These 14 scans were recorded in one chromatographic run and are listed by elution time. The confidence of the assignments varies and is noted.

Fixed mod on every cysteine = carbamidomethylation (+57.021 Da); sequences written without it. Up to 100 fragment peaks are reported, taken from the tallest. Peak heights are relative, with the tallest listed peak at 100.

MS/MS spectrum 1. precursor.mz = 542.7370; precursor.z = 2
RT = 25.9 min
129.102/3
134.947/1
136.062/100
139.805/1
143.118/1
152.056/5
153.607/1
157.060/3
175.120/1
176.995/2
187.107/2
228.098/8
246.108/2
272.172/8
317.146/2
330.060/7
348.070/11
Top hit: SSAAVETS(+79.97)PR (more likely than not); SSAAVET(+79.97)SPR (less likely)
Peak assignments (top candidate): 175.120: y1, 272.172: y2, 246.108: b3, 317.146: b4, 157.060: b2-H2O, 228.098: b3-H2O

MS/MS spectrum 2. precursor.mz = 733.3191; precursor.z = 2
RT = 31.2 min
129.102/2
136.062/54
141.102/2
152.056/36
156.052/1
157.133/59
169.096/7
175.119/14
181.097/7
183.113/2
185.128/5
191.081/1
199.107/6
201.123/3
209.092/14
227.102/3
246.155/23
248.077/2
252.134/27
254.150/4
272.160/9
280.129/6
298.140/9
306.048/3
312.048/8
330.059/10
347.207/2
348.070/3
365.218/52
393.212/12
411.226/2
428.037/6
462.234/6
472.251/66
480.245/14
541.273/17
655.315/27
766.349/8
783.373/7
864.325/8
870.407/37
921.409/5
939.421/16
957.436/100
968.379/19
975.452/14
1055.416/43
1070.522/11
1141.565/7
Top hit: EPAISSQNS(+79.97)PEAR (almost certain)
Modifications: phosphorylation on S9
Explained intensity: 67%
Peak assignments: 175.119: y1, 246.155: y2, 472.251: y4, 968.379: y8, 1055.416: y9, 227.102: b2, 298.140: b3, 411.226: b4, 541.273: y5-H3PO4, 655.315: y6-H3PO4, 783.373: y7-H3PO4, 864.325: y7-NH3, 870.407: y8-H3PO4, 957.436: y9-H3PO4, 1070.522: y10-H3PO4, 1141.565: y11-H3PO4, 209.092: b2-H2O, 280.129: b3-H2O, 393.212: b4-H2O, 480.245: b5-H2O, 199.107: a2, 141.102: internal-PA-CO, 157.133: internal-AI-CO, 169.096: internal-PA, 183.113: internal-IS-H2O, 185.128: internal-AI, 201.123: internal-IS, 254.150: internal-AIS-H2O, 272.160: internal-AIS

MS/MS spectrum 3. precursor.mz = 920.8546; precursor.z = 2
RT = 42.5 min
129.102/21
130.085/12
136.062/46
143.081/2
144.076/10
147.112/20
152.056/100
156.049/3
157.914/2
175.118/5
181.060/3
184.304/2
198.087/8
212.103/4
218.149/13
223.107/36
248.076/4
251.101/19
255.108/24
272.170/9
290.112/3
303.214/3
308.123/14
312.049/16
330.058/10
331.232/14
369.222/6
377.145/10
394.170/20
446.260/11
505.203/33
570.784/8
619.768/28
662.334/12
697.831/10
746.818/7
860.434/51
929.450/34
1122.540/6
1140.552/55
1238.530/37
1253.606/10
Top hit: SYGS(+79.97)QPNS(+79.97)PTSEDLAK (almost certain)
Modifications: phosphorylation on S4 and phosphorylation on S8
Explained intensity: 60%
Peak assignments: 147.112: y1, 218.149: y2, 331.232: y3, 446.260: y4, 662.334: y6, 860.434: y8, 1238.530: y11, 619.768: y11++, 251.101: b2, 308.123: b3, 129.102: y1-H2O, 130.085: y1-NH3, 929.450: y9-H3PO4, 1140.552: y11-H3PO4, 570.784: y11-H3PO4++, 746.818: y14-H3PO4++, 290.112: b3-H2O, 377.145: b4-H3PO4, 505.203: b5-H3PO4, 223.107: a2, 212.103: internal-PN

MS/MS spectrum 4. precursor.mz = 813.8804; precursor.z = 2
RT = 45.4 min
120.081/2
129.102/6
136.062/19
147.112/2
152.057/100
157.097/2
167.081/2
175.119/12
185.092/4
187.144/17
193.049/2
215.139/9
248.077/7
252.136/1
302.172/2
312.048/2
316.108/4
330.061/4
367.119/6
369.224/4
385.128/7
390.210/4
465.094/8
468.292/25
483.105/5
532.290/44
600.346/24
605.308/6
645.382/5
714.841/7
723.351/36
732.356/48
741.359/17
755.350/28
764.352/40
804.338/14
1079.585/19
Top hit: TISPSTS(+79.97)NNIPLM(+15.99)R (less likely); TISPS(+79.97)TSNNIPLM(+15.99)R (less likely); TIS(+79.97)PSTSNNIPLM(+15.99)R (less likely); TISPST(+79.97)SNNIPLM(+15.99)R (less likely)
Peak assignments (top candidate): 175.119: y1, 532.290: y4, 645.382: y5, 215.139: b2, 302.172: b3, 468.292: y4-CH4SO, 187.144: a2

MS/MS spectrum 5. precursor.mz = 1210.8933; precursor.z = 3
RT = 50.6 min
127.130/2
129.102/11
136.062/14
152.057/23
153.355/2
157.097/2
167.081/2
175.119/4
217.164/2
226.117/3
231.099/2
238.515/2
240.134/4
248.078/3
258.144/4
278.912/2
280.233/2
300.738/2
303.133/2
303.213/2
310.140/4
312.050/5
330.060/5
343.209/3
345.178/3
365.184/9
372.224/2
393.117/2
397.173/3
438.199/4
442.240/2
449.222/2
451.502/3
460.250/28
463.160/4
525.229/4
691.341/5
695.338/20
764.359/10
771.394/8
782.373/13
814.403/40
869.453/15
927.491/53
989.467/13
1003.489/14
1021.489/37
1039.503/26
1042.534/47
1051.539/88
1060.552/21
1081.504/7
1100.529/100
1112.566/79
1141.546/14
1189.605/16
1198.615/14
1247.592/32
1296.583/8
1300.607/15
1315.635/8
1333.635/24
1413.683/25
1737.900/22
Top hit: EKSPPDQSAVPNT(+79.97)PPST(+79.97)PVKLEEDLPQEPTSR (more likely than not); EKSPPDQSAVPNT(+79.97)PPS(+79.97)TPVKLEEDLPQEPTSR (less likely)
Peak assignments (top candidate): 175.119: y1, 460.250: y4, 814.403: y7, 927.491: y8, 1300.607: y11, 1413.683: y12, 771.394: y13++, 1737.900: y15, 869.453: y15++, 1003.489: y17++, 1100.529: y19++, 1296.583: y22++, 258.144: b2, 345.178: b3, 782.373: b7, 1039.503: b10, 442.240: y4-H2O, 1051.539: y19-H3PO4++, 1247.592: y22-H3PO4++, 240.134: b2-H2O, 764.359: b7-H2O, 1021.489: b10-H2O, 1333.635: b13-H3PO4, 226.117: internal-PQ, 310.140: internal-PPD, 393.117: internal-PNT(+79.97), 397.173: internal-SPPD, 438.199: internal-PPDQ, 463.160: internal-T(+79.97)PPS, 525.229: internal-PPDQS

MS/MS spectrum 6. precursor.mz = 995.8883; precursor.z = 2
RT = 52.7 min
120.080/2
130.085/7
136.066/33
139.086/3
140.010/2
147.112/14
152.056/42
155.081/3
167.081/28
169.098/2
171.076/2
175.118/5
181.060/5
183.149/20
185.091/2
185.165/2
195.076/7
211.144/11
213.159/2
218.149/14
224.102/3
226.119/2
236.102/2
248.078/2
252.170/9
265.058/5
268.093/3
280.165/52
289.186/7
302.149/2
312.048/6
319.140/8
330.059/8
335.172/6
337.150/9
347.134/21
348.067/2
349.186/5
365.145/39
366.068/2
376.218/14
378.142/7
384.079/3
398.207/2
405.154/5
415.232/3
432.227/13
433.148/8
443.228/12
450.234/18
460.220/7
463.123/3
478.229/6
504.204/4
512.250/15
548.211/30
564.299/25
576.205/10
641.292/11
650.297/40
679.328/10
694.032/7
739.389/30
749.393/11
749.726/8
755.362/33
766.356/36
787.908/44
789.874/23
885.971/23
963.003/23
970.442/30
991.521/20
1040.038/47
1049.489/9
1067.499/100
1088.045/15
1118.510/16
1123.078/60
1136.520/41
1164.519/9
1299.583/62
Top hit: ESS(+79.97)PLYS(+79.97)PGFSDSTSAAK (more likely than not); ES(+79.97)SPLYS(+79.97)PGFSDSTSAAK (less likely)
Peak assignments (top candidate): 147.112: y1, 218.149: y2, 289.186: y3, 376.218: y4, 564.299: y6, 679.328: y7, 766.356: y8, 970.442: y10, 1067.499: y11, 384.079: b3, 130.085: y1-NH3, 1049.489: y11-H2O, 1136.520: y12-H3PO4, 1299.583: y13-H3PO4, 650.297: y13-H3PO4++, 755.362: y15-H3PO4++, 366.068: b3-H2O, 463.123: b4-H2O, 576.205: b5-H2O, 302.149: internal-PGF, 378.142: internal-S(+79.97)PL, 504.204: internal-PGFSD, 120.080: F immonium

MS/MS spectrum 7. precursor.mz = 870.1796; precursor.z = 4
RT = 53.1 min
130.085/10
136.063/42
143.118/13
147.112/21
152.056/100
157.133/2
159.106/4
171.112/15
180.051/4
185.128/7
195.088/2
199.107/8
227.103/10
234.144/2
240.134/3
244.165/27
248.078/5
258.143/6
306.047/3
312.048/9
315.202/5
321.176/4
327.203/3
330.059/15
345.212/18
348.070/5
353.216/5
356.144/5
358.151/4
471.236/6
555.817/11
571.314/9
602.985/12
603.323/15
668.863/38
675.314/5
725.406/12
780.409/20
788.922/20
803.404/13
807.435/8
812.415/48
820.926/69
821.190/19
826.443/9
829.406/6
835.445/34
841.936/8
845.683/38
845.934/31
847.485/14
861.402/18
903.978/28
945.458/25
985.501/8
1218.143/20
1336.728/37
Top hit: VASLS(+79.97)PART(+79.97)PPASLYHGYLPENGVLRPEPTK (more likely than not); VAS(+79.97)LS(+79.97)PARTPPASLYHGYLPENGVLRPEPTK (less likely)
Peak assignments (top candidate): 147.112: y1, 345.212: y3, 571.314: y5, 555.817: y10++, 1336.728: y12, 668.863: y12++, 725.406: y13++, 835.445: y15++, 903.978: y16++, 602.985: y16+++, 985.501: y17++, 1218.143: y22++, 812.415: y22+++, 171.112: b2, 258.143: b3, 130.085: y1-NH3, 327.203: y3-H2O, 826.443: y15-H2O++, 240.134: b3-H2O, 353.216: b4-H2O, 945.458: b9-H3PO4, 143.118: a2, 845.683: p-H3PO4++++, 195.088: internal-HG, 199.107: internal-PT, 227.103: internal-PE, 358.151: internal-YHG, 471.236: internal-LYHG, 603.323: y16+++ isotope, 845.934: p-H3PO4++++ isotope

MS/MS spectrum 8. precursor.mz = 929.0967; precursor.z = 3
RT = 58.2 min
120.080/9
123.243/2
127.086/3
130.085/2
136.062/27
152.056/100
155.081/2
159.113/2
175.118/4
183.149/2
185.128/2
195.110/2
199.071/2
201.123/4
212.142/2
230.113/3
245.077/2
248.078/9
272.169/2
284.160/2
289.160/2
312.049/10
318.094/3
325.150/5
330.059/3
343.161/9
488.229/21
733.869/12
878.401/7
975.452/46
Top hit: AGSGEDPVLAPSGT(+79.97)PPPSIPPDETFGGR (about even); AGS(+79.97)GEDPVLAPSGTPPPSIPPDETFGGR (less likely); AGSGEDPVLAPS(+79.97)GTPPPSIPPDETFGGR (less likely)
Peak assignments (top candidate): 175.118: y1, 289.160: y3, 878.401: y8, 975.452: y9, 488.229: y9++, 733.869: y14++, 325.150: y6-NH3++, 120.080: F immonium

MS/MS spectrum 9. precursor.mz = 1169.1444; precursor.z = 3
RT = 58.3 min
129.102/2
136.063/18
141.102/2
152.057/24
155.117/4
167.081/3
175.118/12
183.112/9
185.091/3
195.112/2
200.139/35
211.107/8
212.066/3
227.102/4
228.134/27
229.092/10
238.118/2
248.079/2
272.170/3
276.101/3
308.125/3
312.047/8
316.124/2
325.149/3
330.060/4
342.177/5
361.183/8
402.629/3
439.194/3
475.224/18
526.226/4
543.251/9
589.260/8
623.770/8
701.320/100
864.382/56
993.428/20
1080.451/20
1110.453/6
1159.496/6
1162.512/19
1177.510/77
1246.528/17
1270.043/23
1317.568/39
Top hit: NLNNSNLFS(+79.97)PVNHDSEDLAS(+79.97)PSEYPENGER (highly likely)
Modifications: phosphorylation on S9 and phosphorylation on S20
Explained intensity: 82%
Peak assignments: 175.118: y1, 361.183: y3, 475.224: y4, 238.118: y4++, 701.320: y6, 864.382: y7, 993.428: y8, 1080.451: y9, 1177.510: y10, 589.260: y10++, 228.134: b2, 342.177: b3, 543.251: b5, 1159.496: y10-H2O, 1246.528: y11-H3PO4, 623.770: y11-H3PO4++, 1317.568: y12-H3PO4, 1162.512: y21-H3PO4++, 211.107: b2-NH3, 325.149: b3-NH3, 439.194: b4-NH3, 526.226: b5-NH3, 200.139: a2, 167.081: internal-PS-H2O, 185.091: internal-PS, 227.102: internal-PE, 229.092: internal-NN, 316.124: internal-NNS

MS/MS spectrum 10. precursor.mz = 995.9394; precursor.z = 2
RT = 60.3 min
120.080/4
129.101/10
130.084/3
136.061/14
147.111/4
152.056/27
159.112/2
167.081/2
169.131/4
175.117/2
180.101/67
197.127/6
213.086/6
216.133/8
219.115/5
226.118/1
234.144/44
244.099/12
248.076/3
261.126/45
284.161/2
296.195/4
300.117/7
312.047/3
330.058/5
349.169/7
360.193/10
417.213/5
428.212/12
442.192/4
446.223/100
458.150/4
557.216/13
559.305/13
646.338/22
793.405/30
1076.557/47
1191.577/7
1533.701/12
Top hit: IM(+15.99)VGS(+79.97)TDDPSVFSLPDSK (about even); IM(+15.99)VGST(+79.97)DDPSVFSLPDSK (less likely)
Peak assignments (top candidate): 147.111: y1, 234.144: y2, 349.169: y3, 446.223: y4, 559.305: y5, 646.338: y6, 793.405: y7, 1076.557: y10, 1191.577: y11, 261.126: b2, 360.193: b3, 417.213: b4, 129.101: y1-H2O, 216.133: y2-H2O, 428.212: y4-H2O, 1533.701: y15-H3PO4, 197.127: b2-CH4SO, 296.195: b3-CH4SO, 213.086: internal-DP, 284.161: internal-PSV, 300.117: internal-DPS, 120.080: F immonium

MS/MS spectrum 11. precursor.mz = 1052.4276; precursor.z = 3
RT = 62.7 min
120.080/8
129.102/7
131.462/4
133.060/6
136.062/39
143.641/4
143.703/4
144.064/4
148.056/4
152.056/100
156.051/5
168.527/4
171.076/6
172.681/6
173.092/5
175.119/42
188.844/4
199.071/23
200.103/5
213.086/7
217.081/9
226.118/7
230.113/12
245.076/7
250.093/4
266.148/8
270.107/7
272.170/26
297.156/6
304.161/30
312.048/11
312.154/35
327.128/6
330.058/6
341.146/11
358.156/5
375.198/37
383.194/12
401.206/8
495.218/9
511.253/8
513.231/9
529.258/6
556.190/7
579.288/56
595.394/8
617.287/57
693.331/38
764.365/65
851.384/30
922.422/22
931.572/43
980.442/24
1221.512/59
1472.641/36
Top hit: ESLAQGPDAATADELSS(+79.97)LGS(+79.97)DSEANGFAER (about even); ESLAQGPDAATADELS(+79.97)SLGS(+79.97)DSEANGFAER (less likely); ESLAQGPDAAT(+79.97)ADELSSLGS(+79.97)DSEANGFAER (less likely)
Peak assignments (top candidate): 175.119: y1, 304.161: y2, 375.198: y3, 579.288: y5, 693.331: y6, 764.365: y7, 980.442: y9, 217.081: b2, 401.206: b4, 529.258: b5, 1221.512: y12-H3PO4, 199.071: b2-H2O, 312.154: b3-H2O, 383.194: b4-H2O, 511.253: b5-H2O, 851.384: b9-H2O, 922.422: b10-H2O, 173.092: internal-AT, 200.103: internal-AQ, 213.086: internal-PD, 245.076: internal-DE, 270.107: internal-GPD, 341.146: internal-GPDA, 120.080: F immonium

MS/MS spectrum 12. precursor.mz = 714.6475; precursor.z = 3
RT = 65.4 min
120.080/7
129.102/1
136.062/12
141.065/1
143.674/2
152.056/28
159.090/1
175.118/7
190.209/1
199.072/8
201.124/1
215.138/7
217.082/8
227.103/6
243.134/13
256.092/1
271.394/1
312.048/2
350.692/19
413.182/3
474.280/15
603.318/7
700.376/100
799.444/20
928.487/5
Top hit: LEVTSDS(+79.97)EDASEVPEWLR (less likely); LEVTS(+79.97)DSEDASEVPEWLR (less likely); LEVTSDSEDAS(+79.97)EVPEWLR (less likely); LEVT(+79.97)SDSEDASEVPEWLR (less likely)
Peak assignments (top candidate): 175.118: y1, 474.280: y3, 603.318: y4, 700.376: y5, 350.692: y5++, 799.444: y6, 928.487: y7, 243.134: b2, 215.138: a2, 199.072: internal-SE-H2O, 201.124: internal-VT, 217.082: internal-SE, 227.103: internal-PE, 413.182: internal-PEW, 159.090: W immonium

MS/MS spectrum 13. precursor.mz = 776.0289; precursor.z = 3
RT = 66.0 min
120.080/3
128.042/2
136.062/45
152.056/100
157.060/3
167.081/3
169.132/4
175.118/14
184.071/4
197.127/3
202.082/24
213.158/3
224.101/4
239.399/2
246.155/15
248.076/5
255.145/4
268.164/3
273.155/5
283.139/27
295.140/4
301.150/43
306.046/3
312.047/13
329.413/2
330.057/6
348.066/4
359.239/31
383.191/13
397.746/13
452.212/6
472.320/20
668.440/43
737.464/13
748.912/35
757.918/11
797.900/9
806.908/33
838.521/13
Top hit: NSVLSDPGLDS(+79.97)PQTS(+79.97)PVILAR (highly likely)
Modifications: phosphorylation on S11 and phosphorylation on S15
Explained intensity: 53%
Peak assignments: 175.118: y1, 246.155: y2, 359.239: y3, 472.320: y4, 668.440: y6, 202.082: b2, 301.150: b3, 737.464: y7-H3PO4, 838.521: y8-H3PO4, 806.908: y15-H3PO4++, 184.071: b2-H2O, 283.139: b3-H2O, 273.155: a3, 169.132: internal-PV-CO, 197.127: internal-PV, 213.158: internal-VL, 268.164: internal-PGL, 383.191: internal-DPGL

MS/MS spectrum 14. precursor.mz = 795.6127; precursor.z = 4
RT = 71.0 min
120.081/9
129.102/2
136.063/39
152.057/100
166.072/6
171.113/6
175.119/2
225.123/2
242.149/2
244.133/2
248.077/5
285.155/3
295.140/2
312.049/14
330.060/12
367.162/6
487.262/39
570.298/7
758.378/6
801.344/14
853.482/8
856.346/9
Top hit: VALGDGVQLPPGDYSTT(+79.97)PGGTLFSTT(+79.97)PGGTR (less likely); VALGDGVQLPPGDYS(+79.97)TTPGGTLFSTT(+79.97)PGGTR (less likely); VALGDGVQLPPGDYST(+79.97)TPGGTLFSTT(+79.97)PGGTR (less likely); VALGDGVQLPPGDYSTTPGGT(+79.97)LFSTT(+79.97)PGGTR (less likely)
Peak assignments (top candidate): 175.119: y1, 487.262: y5, 244.133: y5++, 856.346: y8, 171.113: b2, 853.482: b9, 570.298: y6-H3PO4, 758.378: y8-H3PO4, 242.149: internal-ALG, 285.155: internal-GVQ, 367.162: internal-PPGD, 120.081: F immonium

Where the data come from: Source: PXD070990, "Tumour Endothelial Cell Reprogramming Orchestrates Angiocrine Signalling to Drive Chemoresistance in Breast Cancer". In terms of species, the sample is from Mus musculus. Conditions of this sample: strain: MMTV-PyMT tumour-derived cancer cells; material: cultured tumour epithelial cells; time: 2 days; extract: phosphopeptides (TiO2 enrichment). Protease used: trypsin. The peptides were measured on Q Exactive.